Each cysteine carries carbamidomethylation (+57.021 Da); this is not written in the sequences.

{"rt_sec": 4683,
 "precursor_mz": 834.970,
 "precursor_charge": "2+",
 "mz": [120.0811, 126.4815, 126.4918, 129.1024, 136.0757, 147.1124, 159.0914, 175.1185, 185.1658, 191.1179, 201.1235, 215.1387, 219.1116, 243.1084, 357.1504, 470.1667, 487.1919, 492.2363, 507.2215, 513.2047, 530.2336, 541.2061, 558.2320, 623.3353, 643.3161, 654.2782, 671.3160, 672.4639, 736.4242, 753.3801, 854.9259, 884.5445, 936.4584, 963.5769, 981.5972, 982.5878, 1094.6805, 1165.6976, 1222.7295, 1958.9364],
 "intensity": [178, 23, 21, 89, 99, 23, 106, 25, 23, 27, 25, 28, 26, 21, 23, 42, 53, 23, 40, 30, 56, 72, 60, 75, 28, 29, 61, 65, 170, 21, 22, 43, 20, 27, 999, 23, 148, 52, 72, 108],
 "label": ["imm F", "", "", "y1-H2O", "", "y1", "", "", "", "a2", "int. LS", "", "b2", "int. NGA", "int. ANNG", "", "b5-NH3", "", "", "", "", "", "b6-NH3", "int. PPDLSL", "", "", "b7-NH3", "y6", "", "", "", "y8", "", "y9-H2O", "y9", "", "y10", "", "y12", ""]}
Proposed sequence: FANNGALPPDLSLIVK, probability 99%
Formula: C77H125N19O22
Calculated mass: 1667.9247 Da
Explained intensity: 65%
Bond coverage: 7 of 15
Protein: quinol--cytochrome-c reductase (SMACR_08476, A0A8S8ZGR1)
Residues: 176-191
Precursor neutral mass: 1667.925 Da
Order not fixed by the main ion series: F1-A2, G5-A6, P9-D10, L11-V15

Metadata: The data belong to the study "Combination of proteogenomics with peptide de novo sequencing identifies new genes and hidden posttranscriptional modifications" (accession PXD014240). Material from Sordaria macrospora was analysed. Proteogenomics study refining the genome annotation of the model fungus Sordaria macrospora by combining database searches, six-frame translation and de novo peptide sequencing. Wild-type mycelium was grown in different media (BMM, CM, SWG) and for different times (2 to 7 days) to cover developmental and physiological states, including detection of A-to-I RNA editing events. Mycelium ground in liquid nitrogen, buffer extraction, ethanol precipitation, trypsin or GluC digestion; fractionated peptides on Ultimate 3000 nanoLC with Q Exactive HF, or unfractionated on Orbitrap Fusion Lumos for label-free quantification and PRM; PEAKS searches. Experimental condition: strain: R19027 (wild type); genotype: wild type; genome: PRJNA391581; material: mycelium; time: 7 days; medium: BMM liquid medium; method: trypsin digestion, pH 8. Protein digestion was performed with trypsin.